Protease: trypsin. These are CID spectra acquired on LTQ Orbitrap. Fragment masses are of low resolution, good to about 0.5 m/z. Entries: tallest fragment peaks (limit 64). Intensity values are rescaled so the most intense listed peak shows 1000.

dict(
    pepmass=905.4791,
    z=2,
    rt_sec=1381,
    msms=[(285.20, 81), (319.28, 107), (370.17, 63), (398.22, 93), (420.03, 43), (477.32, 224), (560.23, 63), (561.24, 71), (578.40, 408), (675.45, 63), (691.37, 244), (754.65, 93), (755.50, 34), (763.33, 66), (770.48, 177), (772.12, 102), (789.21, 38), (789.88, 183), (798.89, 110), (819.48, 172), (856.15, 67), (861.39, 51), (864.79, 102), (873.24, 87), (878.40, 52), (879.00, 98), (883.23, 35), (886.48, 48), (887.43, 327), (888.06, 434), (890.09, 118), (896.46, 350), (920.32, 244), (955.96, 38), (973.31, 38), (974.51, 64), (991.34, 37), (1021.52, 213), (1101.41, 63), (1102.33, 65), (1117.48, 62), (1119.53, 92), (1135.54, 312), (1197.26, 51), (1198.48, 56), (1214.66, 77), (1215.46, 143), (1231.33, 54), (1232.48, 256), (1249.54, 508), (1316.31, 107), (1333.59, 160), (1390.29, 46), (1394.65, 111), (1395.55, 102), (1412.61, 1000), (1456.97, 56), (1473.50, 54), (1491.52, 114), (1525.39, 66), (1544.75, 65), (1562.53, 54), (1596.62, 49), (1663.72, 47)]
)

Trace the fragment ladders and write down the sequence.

The precursor is at m/z 905.4791, its charge is 2+, and its neutral mass is 1808.944 Da.

The y series is read from the C-terminus and starts from water plus a proton (19.018):
y ion 319.28: +300.26 = perhaps H + Y, or N + W (order unknown)
y ion 420.03: +100.75 = T
y ion 477.32: +57.29 = G
y ion 578.40: +101.08 = T
y ion 691.37: +112.97 = L/I
y ion 819.48: +128.11 = K/Q
y ion 920.32: +100.84 = T
y ion 1021.52: +101.20 = T
y ion 1135.54: +114.02 = N
y ion 1249.54: +114.00 = N
y ion 1412.61: +163.07 = Y
y ion 1596.62: +184.01 = perhaps A + L/I, or P + S (order unknown)
What remains between the final y ion and the whole peptide (MH+)? 213.33 = perhaps G + R, or N + V (order unknown)

Beginning at a proton (1.007), read the b ions from the N-terminus:
b ion 285.20: +284.19 = perhaps F + H, or H + M(+15.99), or K/Q + R (order unknown)
b ion 398.22: +113.02 = L/I
b ion 675.45: +277.23 = perhaps N + Y (order unknown)
b ion 789.21: +113.76 = N
b ion 991.34: +202.13 = perhaps A + M, or D + S, or T + T (order unknown)
b ion 1119.53: +128.19 = K/Q
b ion 1232.48: +112.95 = L/I
b ion 1333.59: +101.11 = T
b ion 1491.52: +157.93 = perhaps A + S, or G + T (order unknown)
b ion 1663.72: +172.20 = perhaps A + T, or D + G (order unknown)
The whole peptide (MH+ - H2O) lies 128.22 above the last b ion, matching K/Q

Between the cleavages of b 285.20 and y 1596.62, by the precursor mass: 70.86 = A

Result: <213.33>ALYNNTT(K/Q)LTGT<172.20>(K/Q), incomplete where a mass is shown. Read L as L or I.

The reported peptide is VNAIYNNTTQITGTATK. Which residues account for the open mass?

- VN: calculated 213.111, observed 213.33
- AT: calculated 172.085, observed 172.20
The peptide's calculated mass is 1808.927 Da.

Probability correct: 99%
Fragment ions: b3+ = 285.20, y3+ = 319.28, a4+ = 370.17, b4+ = 398.22, y4+ = 420.03, y5+ = 477.32, y6-H2O+ = 560.23, y6+ = 578.40, b6+ = 675.45, y7+ = 691.37, y14++ = 763.33, b7-NH3+ = 772.12, b7+ = 789.21, y15-H2O++ = 789.88, y15++ = 798.89, y8+ = 819.48, y16++ = 856.15, b8-NH3+ = 873.24, parent-H2O++ = 896.46, y9+ = 920.32, b9-H2O+ = 973.31, b9-NH3+ = 974.51, b9+ = 991.34, y10+ = 1021.52, b10-H2O+ = 1101.41, b10-NH3+ = 1102.33, y11-H2O+ = 1117.48, b10+ = 1119.53, y11+ = 1135.54, b11-H2O+ = 1214.66, b11-NH3+ = 1215.46, b11+ = 1232.48, y12+ = 1249.54, b12+ = 1333.59, y13-H2O+ = 1394.65, y13-H2O+ isotope = 1395.55, y13+ = 1412.61, b14-H2O+ = 1473.50, b14+ = 1491.52, b15-H2O+ = 1544.75, y15+ = 1596.62, b16+ = 1663.72